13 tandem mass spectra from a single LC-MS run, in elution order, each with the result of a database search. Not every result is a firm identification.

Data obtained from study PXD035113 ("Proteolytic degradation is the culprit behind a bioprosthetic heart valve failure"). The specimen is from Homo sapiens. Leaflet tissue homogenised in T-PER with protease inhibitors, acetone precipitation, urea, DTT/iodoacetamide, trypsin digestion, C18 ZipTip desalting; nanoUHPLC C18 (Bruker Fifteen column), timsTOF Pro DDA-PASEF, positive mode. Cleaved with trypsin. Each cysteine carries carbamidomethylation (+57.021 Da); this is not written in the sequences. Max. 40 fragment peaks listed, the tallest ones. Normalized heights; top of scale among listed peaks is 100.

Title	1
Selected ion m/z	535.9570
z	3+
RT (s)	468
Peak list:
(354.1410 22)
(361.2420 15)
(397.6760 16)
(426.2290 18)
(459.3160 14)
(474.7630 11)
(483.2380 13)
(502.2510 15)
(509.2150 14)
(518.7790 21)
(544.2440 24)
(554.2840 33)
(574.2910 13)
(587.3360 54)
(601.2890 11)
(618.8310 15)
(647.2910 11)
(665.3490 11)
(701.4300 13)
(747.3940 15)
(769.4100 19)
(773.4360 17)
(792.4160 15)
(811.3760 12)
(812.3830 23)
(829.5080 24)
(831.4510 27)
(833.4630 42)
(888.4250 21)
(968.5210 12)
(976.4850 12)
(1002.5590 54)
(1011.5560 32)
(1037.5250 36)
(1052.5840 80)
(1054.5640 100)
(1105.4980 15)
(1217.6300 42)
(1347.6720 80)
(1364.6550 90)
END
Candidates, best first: {"LKETHSHVSPETIK": "90%"}
Mods: none
Formula: C70H116N20O23
Taxon: Homo sapiens
Measured neutral mass: 1604.849 Da
Peak identities:
361.2420: y3
587.3360: y5
773.4360: y7
1217.6300: y11-H2O
1347.6720: y12-NH3
1364.6550: y12

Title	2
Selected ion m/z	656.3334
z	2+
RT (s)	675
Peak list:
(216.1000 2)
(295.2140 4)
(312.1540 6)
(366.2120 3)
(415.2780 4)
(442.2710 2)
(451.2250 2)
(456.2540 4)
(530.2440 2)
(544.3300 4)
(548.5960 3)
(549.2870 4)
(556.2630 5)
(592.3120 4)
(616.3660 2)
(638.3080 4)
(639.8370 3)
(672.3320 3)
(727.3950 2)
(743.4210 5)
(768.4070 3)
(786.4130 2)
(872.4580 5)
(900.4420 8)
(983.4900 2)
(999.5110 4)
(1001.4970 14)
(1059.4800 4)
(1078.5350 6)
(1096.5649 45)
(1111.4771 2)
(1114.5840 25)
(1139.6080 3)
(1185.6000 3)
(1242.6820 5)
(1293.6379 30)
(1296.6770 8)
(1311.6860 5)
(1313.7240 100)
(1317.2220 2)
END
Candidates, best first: {"QSPVDIDTHTAK": "99%"}
Mods: none
Formula: C55H90N16O21
Taxon: Homo sapiens
Measured neutral mass: 1310.652 Da
Peak identities:
216.1000: b2
312.1540: int(PVD)
456.2540: y4
672.3320: y6
900.4420: y8
999.5110: y9
1096.5649: y10

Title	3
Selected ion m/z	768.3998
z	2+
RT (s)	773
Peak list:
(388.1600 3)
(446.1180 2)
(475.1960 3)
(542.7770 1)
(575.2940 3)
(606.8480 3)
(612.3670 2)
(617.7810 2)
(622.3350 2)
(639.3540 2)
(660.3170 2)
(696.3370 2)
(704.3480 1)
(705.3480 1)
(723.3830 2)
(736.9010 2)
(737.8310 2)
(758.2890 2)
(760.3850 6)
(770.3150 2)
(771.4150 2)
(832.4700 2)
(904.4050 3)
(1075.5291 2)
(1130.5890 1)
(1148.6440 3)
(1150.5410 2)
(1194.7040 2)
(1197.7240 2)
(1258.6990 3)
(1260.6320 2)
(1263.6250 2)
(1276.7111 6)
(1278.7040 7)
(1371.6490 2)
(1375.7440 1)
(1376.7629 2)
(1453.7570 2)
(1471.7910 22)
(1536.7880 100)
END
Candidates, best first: {"CVQSTKPSLM(+15.99)IQK": "90%"}
Mods: oxidation on M10
Formula: C64H114N18O21S2
Taxon: Homo sapiens
Measured neutral mass: 1534.785 Da
Peak identities:
388.1600: b3
475.1960: b4
704.3480: b6
832.4700: y7
1148.6440: y10
1258.6990: y11-H2O
1276.7111: y11
1371.6490: b12-H2O
1375.7440: y12

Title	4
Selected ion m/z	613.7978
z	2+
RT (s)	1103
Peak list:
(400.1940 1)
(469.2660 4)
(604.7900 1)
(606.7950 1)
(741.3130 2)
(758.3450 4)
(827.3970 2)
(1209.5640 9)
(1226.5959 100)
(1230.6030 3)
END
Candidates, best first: {"RQDGSVDFFR": "60%"}
Measured neutral mass: 1225.581 Da
Peak identities:
400.1940: b3
604.7900: precursor-H2O++
741.3130: b7-NH3
758.3450: b7
827.3970: y7
1226.5959: precursor

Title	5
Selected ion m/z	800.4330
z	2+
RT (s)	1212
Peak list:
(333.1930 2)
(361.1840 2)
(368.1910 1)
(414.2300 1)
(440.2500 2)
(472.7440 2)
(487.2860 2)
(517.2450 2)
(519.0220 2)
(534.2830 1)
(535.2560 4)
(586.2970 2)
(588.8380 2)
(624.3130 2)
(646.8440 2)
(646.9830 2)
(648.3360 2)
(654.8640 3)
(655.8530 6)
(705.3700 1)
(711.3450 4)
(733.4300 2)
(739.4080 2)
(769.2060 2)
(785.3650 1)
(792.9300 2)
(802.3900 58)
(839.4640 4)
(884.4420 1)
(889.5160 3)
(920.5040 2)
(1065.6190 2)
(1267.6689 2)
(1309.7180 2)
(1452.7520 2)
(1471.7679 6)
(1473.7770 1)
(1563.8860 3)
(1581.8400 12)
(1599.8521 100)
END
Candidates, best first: {"KYNELLKSYQWK": "90%"}
Mods: none
Formula: C76H114N18O20
Taxon: Homo sapiens
Measured neutral mass: 1598.851 Da
Peak identities:
333.1930: y2
517.2450: b4-H2O
535.2560: b4
624.3130: y4
648.3360: b5
654.8640: y10++
711.3450: y5
889.5160: b7
1065.6190: y8
1267.6689: b10
1471.7679: y11
1599.8521: precursor

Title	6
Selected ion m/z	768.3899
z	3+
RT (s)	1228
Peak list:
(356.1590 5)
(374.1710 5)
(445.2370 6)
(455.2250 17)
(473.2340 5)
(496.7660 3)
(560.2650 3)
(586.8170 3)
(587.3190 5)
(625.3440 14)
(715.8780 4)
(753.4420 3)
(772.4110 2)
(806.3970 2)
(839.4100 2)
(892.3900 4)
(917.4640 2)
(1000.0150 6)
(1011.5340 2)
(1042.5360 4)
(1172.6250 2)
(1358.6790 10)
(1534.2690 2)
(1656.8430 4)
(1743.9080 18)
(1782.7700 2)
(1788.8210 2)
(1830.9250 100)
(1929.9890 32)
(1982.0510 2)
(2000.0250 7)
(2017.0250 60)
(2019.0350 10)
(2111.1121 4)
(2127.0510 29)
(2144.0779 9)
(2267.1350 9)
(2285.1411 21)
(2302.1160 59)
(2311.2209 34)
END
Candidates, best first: {"ASQSVSSNLAWYQQKPGQAPR": "90%"}
Mods: none
Formula: C100H155N31O32
Measured neutral mass: 2302.148 Da
Peak identities:
356.1590: b4-H2O
374.1710: b4
445.2370: a5
455.2250: b5-H2O
473.2340: b5
496.7660: y9-NH3++
560.2650: b6
586.8170: y10++
625.3440: y6
753.4420: y7
1000.0150: y18-H2O++
1172.6250: y10
1358.6790: y11
1656.8430: y14
1743.9080: y15
1830.9250: y16
1929.9890: y17
2000.0250: y18-NH3
2017.0250: y18
2127.0510: y19-H2O

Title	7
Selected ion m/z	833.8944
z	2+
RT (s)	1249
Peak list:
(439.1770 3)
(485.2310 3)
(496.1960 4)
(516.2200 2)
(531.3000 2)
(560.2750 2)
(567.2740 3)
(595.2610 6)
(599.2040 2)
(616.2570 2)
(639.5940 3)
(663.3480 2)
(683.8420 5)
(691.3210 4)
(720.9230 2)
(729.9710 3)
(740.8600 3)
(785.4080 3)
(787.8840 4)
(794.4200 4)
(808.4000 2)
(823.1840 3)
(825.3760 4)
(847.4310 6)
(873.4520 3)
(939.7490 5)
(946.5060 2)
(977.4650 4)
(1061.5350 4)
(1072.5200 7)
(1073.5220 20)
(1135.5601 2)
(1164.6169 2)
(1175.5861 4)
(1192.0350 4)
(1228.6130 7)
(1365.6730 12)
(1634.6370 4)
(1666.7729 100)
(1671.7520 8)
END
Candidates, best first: {"DWHGVPGQVDAAMAGR": "90%"}
Mods: none
Formula: C71H107N23O22S
Taxon: Homo sapiens
Measured neutral mass: 1665.774 Da
Peak identities:
439.1770: b3
496.1960: b4
595.2610: b5
691.3210: y7
825.3760: precursor-NH3++
1072.5200: y11
1228.6130: y13
1365.6730: y14
1666.7729: precursor

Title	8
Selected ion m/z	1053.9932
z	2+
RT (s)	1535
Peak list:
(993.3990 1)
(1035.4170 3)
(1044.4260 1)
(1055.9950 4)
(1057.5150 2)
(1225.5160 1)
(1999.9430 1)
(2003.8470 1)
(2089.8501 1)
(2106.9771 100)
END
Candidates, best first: {"(-17.03)-QVKDNENVVNEYSSELEK": "60%"}
Measured neutral mass: 2105.972 Da
Peak identities:
2106.9771: precursor

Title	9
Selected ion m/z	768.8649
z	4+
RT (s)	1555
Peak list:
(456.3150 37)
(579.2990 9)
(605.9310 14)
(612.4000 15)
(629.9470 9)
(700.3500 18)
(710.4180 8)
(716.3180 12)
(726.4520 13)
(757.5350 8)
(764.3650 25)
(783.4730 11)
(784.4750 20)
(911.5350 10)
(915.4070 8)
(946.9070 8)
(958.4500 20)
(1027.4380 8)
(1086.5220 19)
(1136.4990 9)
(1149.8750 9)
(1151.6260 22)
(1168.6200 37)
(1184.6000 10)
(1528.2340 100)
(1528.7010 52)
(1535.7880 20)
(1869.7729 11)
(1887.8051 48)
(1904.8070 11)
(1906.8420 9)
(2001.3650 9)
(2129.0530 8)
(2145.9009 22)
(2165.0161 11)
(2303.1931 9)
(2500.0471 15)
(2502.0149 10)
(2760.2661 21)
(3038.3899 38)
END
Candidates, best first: {"QALEEFQKEVSSCHCAPCQGNGVPVLK": "90%"}
Mods: only the fixed ones
Formula: C129H206N38O43S3
Taxon: Homo sapiens
Measured neutral mass: 3071.430 Da
Peak identities:
456.3150: y4
612.4000: y6
700.3500: y13++
726.4520: y7
764.3650: precursor-H2O++++
783.4730: y8
911.5350: y9
958.4500: y25+++
1086.5220: b9-NH3
1136.4990: b19-H2O++
1168.6200: y11
1184.6000: b10-H2O
1887.8051: b16-NH3
1904.8070: b16
2500.0471: b22-H2O
2760.2661: y24

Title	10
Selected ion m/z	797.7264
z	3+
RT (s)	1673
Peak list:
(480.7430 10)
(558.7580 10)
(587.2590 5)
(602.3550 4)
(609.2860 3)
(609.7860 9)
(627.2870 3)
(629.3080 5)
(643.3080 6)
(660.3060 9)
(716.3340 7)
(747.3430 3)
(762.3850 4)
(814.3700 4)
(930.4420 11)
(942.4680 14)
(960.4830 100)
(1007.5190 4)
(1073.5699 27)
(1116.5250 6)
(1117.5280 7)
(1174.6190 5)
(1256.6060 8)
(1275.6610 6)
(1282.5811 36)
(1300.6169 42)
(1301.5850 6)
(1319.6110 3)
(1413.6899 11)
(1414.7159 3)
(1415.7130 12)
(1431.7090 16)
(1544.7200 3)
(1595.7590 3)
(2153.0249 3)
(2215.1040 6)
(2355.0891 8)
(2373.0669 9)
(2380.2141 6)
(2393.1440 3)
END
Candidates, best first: {"KIQCVDGEWTTLPTCVEQVK": "90%"}
Mods: only the fixed ones
Formula: C103H167N27O34S2
Taxon: Homo sapiens
Measured neutral mass: 2390.157 Da
Peak identities:
480.7430: y8++
558.7580: b9++
602.3550: y5
609.2860: b10++
762.3850: y6
930.4420: b8
942.4680: y8-H2O
960.4830: y8
1073.5699: y9
1116.5250: b9
1117.5280: b9 isotope
1174.6190: y10
1275.6610: y11
1300.6169: b11-H2O
1301.5850: b11-NH3
1413.6899: b12-H2O
1431.7090: b12

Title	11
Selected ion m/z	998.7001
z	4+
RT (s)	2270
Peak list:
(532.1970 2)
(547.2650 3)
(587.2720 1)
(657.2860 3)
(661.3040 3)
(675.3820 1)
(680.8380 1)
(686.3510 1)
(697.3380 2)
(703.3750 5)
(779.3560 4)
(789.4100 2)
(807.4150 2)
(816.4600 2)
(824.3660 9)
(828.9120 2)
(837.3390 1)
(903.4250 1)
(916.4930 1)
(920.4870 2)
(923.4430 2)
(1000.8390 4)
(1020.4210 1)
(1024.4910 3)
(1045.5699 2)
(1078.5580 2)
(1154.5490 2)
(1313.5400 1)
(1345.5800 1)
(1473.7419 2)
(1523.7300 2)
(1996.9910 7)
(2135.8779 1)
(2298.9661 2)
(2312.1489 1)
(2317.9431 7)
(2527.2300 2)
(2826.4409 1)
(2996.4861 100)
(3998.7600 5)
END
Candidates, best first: {"AALGYNILTQEDAQSVYDASYYGGQCETVYNGEWR": "90%"}
Mods: only the fixed ones
Formula: C175H251N45O61S
Taxon: Homo sapiens
Measured neutral mass: 3990.771 Da
Peak identities:
547.2650: y4
657.2860: y10++
661.3040: y5
675.3820: a7
686.3510: b7-NH3
703.3750: b7
816.4600: b8
824.3660: y6
923.4430: y7
1020.4210: y17++
1024.4910: y8
1045.5699: b10
1313.5400: y10
2317.9431: y19
Another precursor seems to contribute: VADALTNAVAHVDDMPNALSALSDLHAHK (3+), giving y7 807.4150, y10 1078.5580, y22 2312.1489, y24 2527.2300

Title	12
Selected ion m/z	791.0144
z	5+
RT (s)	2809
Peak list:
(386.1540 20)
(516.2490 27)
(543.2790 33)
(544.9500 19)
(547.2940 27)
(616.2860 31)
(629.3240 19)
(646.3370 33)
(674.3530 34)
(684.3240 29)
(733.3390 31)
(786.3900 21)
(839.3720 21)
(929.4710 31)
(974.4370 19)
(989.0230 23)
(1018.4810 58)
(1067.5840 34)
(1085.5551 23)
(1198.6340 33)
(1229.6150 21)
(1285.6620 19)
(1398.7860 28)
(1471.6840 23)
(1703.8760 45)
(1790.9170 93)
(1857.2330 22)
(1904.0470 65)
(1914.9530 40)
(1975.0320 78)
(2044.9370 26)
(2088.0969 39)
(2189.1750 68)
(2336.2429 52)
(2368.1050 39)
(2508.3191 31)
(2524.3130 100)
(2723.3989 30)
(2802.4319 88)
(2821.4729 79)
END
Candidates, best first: {"ADNFLLENTLPAQSTFTLAISAYALSLGDKTHPQFR": "90%"}
Mods: none
Formula: C179H276N46O55
Taxon: Homo sapiens
Measured neutral mass: 3950.036 Da
Peak identities:
543.2790: y9++
544.9500: y14+++
547.2940: y4
674.3530: b6
1018.4810: b9
1085.5551: y9
1198.6340: y10
1285.6620: y11
1703.8760: y15
1790.9170: y16
1975.0320: y18
2088.0969: y19
2189.1750: y20
2336.2429: y21
2524.3130: y23
2723.3989: y25
2802.4319: y26-H2O

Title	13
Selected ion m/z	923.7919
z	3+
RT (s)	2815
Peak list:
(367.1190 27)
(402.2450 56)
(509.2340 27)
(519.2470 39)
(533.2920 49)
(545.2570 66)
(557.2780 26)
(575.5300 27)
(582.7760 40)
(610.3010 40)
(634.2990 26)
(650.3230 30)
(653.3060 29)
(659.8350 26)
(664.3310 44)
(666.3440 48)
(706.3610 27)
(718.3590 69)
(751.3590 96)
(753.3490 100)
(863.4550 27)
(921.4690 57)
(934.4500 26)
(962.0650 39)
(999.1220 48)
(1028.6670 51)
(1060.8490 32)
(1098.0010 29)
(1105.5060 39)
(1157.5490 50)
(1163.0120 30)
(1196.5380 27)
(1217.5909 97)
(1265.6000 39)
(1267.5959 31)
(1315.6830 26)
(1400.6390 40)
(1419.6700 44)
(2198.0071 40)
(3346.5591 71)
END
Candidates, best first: {"AVPSTFSWLDTVTVTQDGLSMMINR": "90%"}
Mods: none
Formula: C121H193N31O39S2
Taxon: Homo sapiens
Measured neutral mass: 2768.354 Da
Peak identities:
402.2450: y3
533.2920: y4
582.7760: y10++
664.3310: y5
751.3590: y6
921.4690: y8
1157.5490: y20++
1265.6000: y11